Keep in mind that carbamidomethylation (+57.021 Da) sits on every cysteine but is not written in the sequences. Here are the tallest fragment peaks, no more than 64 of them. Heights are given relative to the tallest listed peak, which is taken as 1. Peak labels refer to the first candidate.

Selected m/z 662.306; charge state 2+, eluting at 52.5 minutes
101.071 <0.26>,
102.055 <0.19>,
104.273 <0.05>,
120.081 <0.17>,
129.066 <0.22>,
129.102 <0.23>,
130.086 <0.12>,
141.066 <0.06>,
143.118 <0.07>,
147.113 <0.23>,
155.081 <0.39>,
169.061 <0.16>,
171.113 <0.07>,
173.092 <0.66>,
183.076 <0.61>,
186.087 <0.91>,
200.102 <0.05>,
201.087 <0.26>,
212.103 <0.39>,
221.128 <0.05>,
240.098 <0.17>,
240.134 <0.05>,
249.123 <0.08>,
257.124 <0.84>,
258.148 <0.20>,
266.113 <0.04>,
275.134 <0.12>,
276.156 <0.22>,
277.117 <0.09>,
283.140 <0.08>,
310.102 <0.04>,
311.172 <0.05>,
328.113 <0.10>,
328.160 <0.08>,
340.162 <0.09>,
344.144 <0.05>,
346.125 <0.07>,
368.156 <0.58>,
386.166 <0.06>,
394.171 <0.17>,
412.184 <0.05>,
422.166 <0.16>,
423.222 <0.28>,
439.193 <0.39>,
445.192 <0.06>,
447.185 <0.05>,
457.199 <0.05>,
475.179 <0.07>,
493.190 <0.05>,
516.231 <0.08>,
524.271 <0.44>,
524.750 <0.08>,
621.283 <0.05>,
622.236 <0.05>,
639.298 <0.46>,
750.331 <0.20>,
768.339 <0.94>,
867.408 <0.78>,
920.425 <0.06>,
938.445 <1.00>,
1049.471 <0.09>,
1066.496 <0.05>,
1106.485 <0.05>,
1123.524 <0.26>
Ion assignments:
Imm-Q 101.071
a1 102.055
Imm-F 120.081
internal-AG 129.066
y1-18 129.102
y1-17 130.086
internal-AV-28 143.118
y1 147.113
internal-AV 171.113
a2 173.092
b2-18 183.076
internal-GQ 186.087
internal-QA 200.102
b2 201.087
internal-TF-28 221.128
b3-18 240.098
internal-TF 249.123
internal-AGQ 257.124
y2-18 258.148
y2 276.156
internal-FE 277.117
internal-EDT-18 328.113
internal-AGQA 328.160
internal-VED 344.144
internal-EDT 346.125
b4-18 368.156
b4 386.166
y3 423.222
b5-18 439.193
internal-VEDT 445.192
b5 457.199
internal-EDTF 493.190
y4 524.271
y9-18^2 524.750
y5-18 621.283
y5 639.298
y6-18 750.331
y6 768.339
y7 867.408
y8 938.445
y9-17 1049.471
y9 1066.496
y10 1123.524
First choice: EAGQAVEDTFEK [near certain, 99%]
Mods: none; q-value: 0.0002; Protein match: HVA22-like protein (D9Q98_004730, A0A9D4TQH2); Order not fixed by the main ion series: E1-A2

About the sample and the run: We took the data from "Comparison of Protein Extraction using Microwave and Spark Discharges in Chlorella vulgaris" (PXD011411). Biological source: Chlorella vulgaris. The sample: material: whole cells; treatment: spark discharge; extract: pellet; time: directly processed. Digested with trypsin. Spectra were acquired by HCD fragmentation; the instrument was Q Exactive.